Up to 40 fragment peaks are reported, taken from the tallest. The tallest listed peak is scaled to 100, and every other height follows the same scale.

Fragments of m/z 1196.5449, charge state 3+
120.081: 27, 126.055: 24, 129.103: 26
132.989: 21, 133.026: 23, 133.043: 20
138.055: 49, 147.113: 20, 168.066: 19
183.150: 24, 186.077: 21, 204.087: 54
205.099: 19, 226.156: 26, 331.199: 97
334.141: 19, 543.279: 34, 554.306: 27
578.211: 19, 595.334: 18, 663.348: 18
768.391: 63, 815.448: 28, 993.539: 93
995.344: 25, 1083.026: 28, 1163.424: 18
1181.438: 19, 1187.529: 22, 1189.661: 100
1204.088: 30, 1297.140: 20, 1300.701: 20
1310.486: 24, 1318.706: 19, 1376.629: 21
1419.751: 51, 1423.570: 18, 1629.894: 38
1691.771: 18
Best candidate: FGEEDC[+57.0215]QESVEIC[+57.0215]C[+57.0215]TNPITEPVPKPQPDPSK
ID confidence: 0.99
Mass error: +6.3 ppm
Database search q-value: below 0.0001
Organism: Bombyx mori
Observed mass: 3586.613 Da
Order not shown by the fragments: F1-G2, E4-D5, C6-E8, S9-V10, C13-N16, P17-I18, P21-V22, P23-K24, P25-Q26, P27-D28, P29-S30
Fragment ions:
ion	m/z
y(1)	147.113
y(3)	331.199
y(5)	543.279
y(7)	768.391
y(9)	993.539
y(11)	1189.661
y(11)^2	595.334
y(12)	1318.706
y(13)	1419.751
y(15)	1629.894
y(15)^2	815.448
y(19)^2	1083.026
y(21)^2	1204.088
y(23)^2	1297.140
b(2)	205.099
b(3)	334.141
b(5)	578.211
b(8)	995.344
b(10)	1181.438
b(11)	1310.486
b(12)	1423.570
y(1)-18	129.103
y(12)-18	1300.701
b(10)-18	1163.424
internal-PK	226.156
internal-PKPQPD	663.348
imm. F	120.081
imm. C(cam)	133.043

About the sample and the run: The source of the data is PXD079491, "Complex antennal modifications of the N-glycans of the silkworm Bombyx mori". The sample is from Bombyx mori. Experimental condition: extract: HILIC glycopeptide enrichment, trypsin in-solution digest. The peptides result from digestion with trypsin. Spectra were recorded on Q Exactive HF using HCD fragmentation.